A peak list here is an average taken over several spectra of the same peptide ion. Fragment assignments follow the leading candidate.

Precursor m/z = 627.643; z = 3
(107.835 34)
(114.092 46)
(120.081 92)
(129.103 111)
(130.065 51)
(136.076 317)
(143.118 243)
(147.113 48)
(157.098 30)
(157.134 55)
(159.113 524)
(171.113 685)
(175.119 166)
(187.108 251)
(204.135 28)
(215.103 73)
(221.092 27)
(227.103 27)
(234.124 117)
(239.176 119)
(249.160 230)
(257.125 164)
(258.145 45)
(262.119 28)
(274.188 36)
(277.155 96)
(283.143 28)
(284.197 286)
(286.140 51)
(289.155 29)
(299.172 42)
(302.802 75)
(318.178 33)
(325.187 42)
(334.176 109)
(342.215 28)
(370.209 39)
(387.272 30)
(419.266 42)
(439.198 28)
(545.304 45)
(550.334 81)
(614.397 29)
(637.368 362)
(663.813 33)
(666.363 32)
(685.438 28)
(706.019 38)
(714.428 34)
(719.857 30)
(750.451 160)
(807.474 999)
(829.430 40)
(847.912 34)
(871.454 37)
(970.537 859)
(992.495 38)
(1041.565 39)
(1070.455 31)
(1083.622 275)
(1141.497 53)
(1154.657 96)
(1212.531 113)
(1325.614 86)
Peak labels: 129.103 y1-H2O+, 147.113 y1+, 159.113 a2+, 187.108 b2+, 204.135 y2+, 258.145 b3+, 318.178 y3+, 545.304 y5+, 719.857 y13++, 847.912 y16++, 1070.455 y9+, 1141.497 y10+, 1212.531 y11+, 1325.614 y12+
Best hit: SVANAIIAAC(+57.02)DEVLNNGK with a sodium ion in place of a proton (+21.982 Da); the site is not settled - very high
Protein match: Aspartate ammonia-lyase (aspA, P0AC38) | Location: 71-88

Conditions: Species sampled: Escherichia coli. The spectra were recorded with HCD fragmentation.